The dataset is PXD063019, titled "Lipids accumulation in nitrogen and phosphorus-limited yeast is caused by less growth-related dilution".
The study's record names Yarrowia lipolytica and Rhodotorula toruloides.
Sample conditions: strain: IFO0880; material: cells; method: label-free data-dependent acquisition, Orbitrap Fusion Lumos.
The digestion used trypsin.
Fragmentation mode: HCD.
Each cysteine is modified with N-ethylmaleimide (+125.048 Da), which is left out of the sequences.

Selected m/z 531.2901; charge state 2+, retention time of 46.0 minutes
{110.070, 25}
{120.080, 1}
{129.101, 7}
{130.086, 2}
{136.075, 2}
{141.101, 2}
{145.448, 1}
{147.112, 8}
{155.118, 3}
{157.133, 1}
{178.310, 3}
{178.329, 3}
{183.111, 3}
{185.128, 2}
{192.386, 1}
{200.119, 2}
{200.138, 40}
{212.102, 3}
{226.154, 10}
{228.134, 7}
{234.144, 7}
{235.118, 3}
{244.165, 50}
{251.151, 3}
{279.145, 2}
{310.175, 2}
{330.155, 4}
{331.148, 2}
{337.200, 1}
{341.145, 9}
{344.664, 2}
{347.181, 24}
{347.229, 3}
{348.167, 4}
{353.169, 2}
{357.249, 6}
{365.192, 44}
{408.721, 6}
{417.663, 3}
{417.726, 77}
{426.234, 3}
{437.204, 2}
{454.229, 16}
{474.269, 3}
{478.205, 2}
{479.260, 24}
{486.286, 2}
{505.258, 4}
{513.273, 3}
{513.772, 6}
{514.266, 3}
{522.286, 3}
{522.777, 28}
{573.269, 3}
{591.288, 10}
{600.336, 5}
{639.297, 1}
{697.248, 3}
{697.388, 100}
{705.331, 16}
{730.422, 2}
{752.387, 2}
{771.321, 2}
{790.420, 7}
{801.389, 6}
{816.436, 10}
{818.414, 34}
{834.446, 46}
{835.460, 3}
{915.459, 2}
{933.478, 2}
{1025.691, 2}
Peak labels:
imm H	110.070
y_1-18	129.101
y_1-17	130.086
y_1	147.112
a_2	200.138
internal PN	212.102
y_2-18	226.154
b_2	228.134
internal HP	235.118
y_2	244.165
internal IH	251.151
a_3	337.200
internal PNE	341.145
b_3-18	347.181
b_3-17	348.167
b_6(2+)	353.169
y_3	357.249
b_3	365.192
y_7-18(2+)	408.721
y_7(2+)	417.726
internal PNEL	454.229
y_8(2+)	474.269
internal HPNE	478.205
y_4	486.286
precursor-18(2+)	522.286
precursor-17(2+)	522.777
y_5	600.336
y_6	697.388
b_6	705.331
a_7	790.420
b_7-17	801.389
y_7-18	816.436
b_7	818.414
y_7	834.446
b_8	915.459
Candidates:
1) NIHPNELPK [high]
Calculated mass: 1060.5665 Da
Error: -0.8 ppm
Share of listed intensity explained: 83%
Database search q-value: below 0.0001